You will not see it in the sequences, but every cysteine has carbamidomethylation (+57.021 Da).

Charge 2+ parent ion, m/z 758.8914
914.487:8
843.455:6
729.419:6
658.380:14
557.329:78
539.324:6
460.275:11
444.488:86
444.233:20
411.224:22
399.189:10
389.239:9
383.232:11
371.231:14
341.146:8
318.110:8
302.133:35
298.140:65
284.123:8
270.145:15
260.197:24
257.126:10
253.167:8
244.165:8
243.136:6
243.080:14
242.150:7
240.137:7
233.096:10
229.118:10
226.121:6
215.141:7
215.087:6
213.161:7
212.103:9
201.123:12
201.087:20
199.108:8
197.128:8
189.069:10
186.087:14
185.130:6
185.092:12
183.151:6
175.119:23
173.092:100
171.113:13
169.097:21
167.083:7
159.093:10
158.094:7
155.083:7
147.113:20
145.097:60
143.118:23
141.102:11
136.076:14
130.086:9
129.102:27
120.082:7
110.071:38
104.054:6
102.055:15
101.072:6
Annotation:
| m/z | ion |
|---|---|
| 102.055 | immonium E |
| 104.054 | immonium M |
| 129.102 | y1-H2O |
| 130.086 | y1-NH3 |
| 145.097 | a2 |
| 147.113 | y1 |
| 155.083 | b2-H2O |
| 173.092 | b2 |
| 242.150 | GLA internal |
| 257.126 | ANA internal |
| 260.197 | y2 |
| 270.145 | ATP internal |
| 284.123 | b3-H2O |
| 298.140 | PAE internal |
| 302.133 | b3 |
| 318.110 | EMG internal |
| 371.231 | y3-H2O |
| 389.239 | y3 |
| 399.189 | TPAE internal |
| 411.224 | PAEL internal |
| 460.275 | y4 |
| 539.324 | y5-H2O |
| 557.329 | y5 |
| 658.380 | y6 |
| 729.419 | y7 |
| 843.455 | y8 |
| 914.487 | y9 |
Sequence: TAEMGLANATPAELK
Confidence: very strong, 99%
Close rivals: -
Chemical formula: C64H109N17O23S; Precursor mass error: +5.2 ppm; Intensity explained: 55%; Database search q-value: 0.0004; Source protein: ATP synthase-coupling factor 6, mitochondrial (CSKR_202229, A0A8T1LWF7); Protein positions: 49-63; Taxon: Clonorchis sinensis; Order not shown by the fragments: T1-A2, M4-L6

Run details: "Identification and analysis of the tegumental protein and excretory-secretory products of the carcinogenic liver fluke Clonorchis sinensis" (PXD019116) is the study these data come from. Organisms in this study: Rattus norvegicus and Clonorchis sinensis. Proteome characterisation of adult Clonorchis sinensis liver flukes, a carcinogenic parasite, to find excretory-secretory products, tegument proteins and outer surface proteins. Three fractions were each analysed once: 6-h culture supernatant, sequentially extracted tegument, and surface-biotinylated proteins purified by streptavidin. Protein digestion was performed with trypsin. Acquired on LTQ Orbitrap Elite.